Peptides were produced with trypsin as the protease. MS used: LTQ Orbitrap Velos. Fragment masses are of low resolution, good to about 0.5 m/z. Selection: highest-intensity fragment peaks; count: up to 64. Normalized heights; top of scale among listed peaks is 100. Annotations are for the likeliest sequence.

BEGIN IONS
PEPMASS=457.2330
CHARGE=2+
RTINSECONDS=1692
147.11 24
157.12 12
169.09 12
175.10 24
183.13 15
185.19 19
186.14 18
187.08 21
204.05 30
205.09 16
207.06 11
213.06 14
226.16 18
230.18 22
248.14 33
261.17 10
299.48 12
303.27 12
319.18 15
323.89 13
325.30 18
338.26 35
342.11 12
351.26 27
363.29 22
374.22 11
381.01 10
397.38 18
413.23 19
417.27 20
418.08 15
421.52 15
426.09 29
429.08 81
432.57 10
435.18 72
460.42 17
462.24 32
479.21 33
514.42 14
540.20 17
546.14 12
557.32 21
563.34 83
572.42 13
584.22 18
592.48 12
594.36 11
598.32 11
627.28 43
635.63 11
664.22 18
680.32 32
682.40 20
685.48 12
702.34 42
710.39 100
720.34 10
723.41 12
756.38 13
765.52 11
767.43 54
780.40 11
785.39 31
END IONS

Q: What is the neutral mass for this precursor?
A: 912.451 Da, found by subtracting 1.00728 from the m/z and multiplying the difference by 2.

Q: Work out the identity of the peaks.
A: 147.11 y(1) | 187.08 y(2)-NH3 | 204.05 y(2) | 303.27 b(2)-NH3 | 351.26 y(3) | 417.27 b(3)-H2O | 435.18 b(3) | 479.21 y(4) | 563.34 b(4) | 594.36 y(5) | 710.39 b(5) | 767.43 b(6)

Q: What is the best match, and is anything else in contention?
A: RYDQFGK
How sure: 99%
Competing matches: none found

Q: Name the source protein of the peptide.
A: DnaJ domain family protein (CGC20_32150, A0A3S7X139), residues 65 to 71 (not unique: other genes encoding it, 1).

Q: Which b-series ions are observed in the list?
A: b3, b4, b5 and b6.